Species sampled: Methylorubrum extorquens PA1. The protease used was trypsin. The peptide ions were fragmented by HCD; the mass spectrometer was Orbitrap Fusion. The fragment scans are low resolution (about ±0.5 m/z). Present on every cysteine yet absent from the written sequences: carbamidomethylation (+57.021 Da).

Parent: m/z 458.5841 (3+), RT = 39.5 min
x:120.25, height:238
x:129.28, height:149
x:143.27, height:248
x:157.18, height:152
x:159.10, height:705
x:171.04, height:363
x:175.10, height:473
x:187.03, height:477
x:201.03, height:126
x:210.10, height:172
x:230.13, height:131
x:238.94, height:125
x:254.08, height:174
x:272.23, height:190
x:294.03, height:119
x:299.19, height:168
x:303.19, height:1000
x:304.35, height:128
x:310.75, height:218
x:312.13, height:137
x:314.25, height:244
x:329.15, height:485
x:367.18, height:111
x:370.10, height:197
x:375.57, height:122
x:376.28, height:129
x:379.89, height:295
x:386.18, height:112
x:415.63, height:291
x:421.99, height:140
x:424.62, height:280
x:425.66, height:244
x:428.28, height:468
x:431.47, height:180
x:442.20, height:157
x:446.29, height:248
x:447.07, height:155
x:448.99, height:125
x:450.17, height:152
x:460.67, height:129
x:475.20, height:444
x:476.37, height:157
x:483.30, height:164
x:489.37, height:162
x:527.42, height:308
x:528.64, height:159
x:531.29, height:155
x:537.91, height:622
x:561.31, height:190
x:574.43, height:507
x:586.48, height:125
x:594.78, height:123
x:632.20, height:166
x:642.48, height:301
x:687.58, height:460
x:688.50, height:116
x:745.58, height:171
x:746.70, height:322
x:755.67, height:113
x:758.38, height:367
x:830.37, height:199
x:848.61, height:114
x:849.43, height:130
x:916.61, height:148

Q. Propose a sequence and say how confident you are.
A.
1) DAIGTSAALVGDKR [99%]

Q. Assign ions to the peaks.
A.
303.19: y2
159.10: a2
537.91: y11^2
574.43: y5
187.03: b2
175.10: y1
687.58: y6
475.20: y4
758.38: y7
527.42: b12-H2O^2
379.89: y7^2
272.23: a3
476.37: y4+i
916.61: y9
594.78: y12^2
688.50: y6+i

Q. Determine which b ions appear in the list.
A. b2.

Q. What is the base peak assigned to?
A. m/z 303.19 corresponds to y2, i.e. the last 2 residues (KR), charge 1+.

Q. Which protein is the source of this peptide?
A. Delta-aminolevulinic acid dehydratase (hemB, A0AAX3WFN2), residues 230 to 243.